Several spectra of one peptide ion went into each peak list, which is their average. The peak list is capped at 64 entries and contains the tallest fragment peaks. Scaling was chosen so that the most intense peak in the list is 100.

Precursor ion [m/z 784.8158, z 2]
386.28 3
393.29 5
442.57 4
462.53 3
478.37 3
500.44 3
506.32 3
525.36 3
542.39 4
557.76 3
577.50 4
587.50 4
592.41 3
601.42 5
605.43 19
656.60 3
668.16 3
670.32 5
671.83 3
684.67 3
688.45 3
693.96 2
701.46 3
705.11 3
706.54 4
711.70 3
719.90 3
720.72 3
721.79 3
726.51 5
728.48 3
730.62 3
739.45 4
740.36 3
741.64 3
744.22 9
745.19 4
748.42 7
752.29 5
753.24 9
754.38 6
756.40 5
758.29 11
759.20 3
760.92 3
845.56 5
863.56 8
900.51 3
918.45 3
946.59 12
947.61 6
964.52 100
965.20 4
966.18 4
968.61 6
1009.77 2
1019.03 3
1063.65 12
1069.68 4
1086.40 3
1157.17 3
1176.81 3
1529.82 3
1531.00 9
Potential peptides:
* YNDLVTDM(ox)TNM(ox)GY - confident
Mods: oxidation on M8 and oxidation on M11 | Elemental formula: C65H97N15O26S2 | Calculated mass: 1567.6171 Da | Share of listed intensity explained: 55% | Bond coverage: 8 of 12 | Source protein: REF/SRPP-like protein At1g67360 (At1g67360, Q9FYF7) | Location: 176-188 | Species: Arabidopsis thaliana
Matched peaks: y3 at 386.28; y4 at 500.44; y5 at 601.42; y6 at 748.42; y7 at 863.56; y8 at 964.52; y9 at 1063.65; b3 at 393.29; b4 at 506.32; b5 at 605.43; b6 at 706.54; b8 at 968.61; b9 at 1069.68; y8-H2O at 946.59; b5-H2O at 587.50; b6-H2O at 688.45; a4 at 478.37; a5 at 577.50; y8-H2O iso1 at 947.61

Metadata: The origin of the sample is Arabidopsis thaliana. Spectra were acquired by CID fragmentation. The fragment scans are low resolution (about ±0.5 m/z).